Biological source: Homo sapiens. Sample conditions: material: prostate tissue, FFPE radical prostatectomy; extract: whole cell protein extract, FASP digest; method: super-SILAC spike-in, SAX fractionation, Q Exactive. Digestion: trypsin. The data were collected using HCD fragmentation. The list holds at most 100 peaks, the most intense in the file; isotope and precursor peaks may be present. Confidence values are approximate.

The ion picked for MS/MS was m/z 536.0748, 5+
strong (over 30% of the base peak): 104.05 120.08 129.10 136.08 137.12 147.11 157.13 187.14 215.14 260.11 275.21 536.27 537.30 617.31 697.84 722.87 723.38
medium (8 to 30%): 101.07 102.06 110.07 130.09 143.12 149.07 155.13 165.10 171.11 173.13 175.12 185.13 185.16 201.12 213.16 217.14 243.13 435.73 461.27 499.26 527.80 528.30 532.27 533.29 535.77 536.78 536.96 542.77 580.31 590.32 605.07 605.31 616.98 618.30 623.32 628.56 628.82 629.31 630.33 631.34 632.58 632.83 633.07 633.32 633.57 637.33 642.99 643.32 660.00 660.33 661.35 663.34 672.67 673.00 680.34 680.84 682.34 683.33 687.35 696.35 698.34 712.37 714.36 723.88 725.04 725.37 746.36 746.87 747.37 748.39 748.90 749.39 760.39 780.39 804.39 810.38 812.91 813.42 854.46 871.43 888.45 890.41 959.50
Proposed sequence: MQMLKLDKEN[+0.9840]AIDRAEQAEADKK
Est. probability: 0.50
Alternative assignments: MQMLKLDKEN[+0.9840]ALDRAEQAEADKK 0.50
Fragment ions (first sequence): {"147.11": "y1", "275.21": "y2", "461.27": "y4", "590.32": "y5", "661.35": "y6", "687.35": "y12^2", "722.87": "y13^2", "780.39": "y14^2", "682.34": "y18^3", "725.04": "y19^3", "260.11": "b2", "672.67": "b17^3", "696.35": "b18^3", "129.10": "y1-H2O", "130.09": "y1-NH3", "714.36": "y13-NH3^2", "643.32": "b11-H2O^2", "871.43": "b15-NH3^2", "101.07": "imm Q", "102.06": "imm E", "104.05": "imm M", "723.38": "y13^2 isotope", "723.88": "y13^2 2nd isotope", "725.37": "y19^3 isotope"}